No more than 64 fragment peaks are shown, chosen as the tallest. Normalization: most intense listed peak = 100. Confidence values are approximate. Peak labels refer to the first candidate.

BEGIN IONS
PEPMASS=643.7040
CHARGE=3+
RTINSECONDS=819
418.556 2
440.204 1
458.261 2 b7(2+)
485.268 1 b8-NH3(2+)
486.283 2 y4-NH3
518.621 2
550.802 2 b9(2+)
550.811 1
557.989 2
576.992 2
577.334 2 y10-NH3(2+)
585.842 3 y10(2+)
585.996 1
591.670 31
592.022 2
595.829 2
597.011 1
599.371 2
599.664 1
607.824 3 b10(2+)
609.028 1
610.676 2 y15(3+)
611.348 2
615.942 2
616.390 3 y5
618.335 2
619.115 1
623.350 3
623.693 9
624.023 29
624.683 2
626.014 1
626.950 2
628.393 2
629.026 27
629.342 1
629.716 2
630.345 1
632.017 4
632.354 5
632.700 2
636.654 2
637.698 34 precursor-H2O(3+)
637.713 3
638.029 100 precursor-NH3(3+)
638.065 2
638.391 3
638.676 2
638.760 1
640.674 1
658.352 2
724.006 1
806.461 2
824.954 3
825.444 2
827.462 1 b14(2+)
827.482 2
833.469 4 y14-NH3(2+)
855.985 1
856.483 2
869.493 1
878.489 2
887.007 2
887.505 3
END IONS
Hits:
- VFINRERANNVLARTR: probable, 90%
Calculated monoisotopic mass: 1928.0817 Da; Cleavages seen: 7 of 15; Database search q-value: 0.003; From protein: Coagulation factor X (F10, O88947); Residues whose order the peaks leave open: F2-E6, A8-N9, L12-R14, T15-R16

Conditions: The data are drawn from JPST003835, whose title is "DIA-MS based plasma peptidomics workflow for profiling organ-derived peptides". In terms of species, the sample is from Mus musculus. Sample details: material: plasma; extract: endogenous peptide extract. No protease was used to prepare these peptides. The measurements were made on timsTOF HT.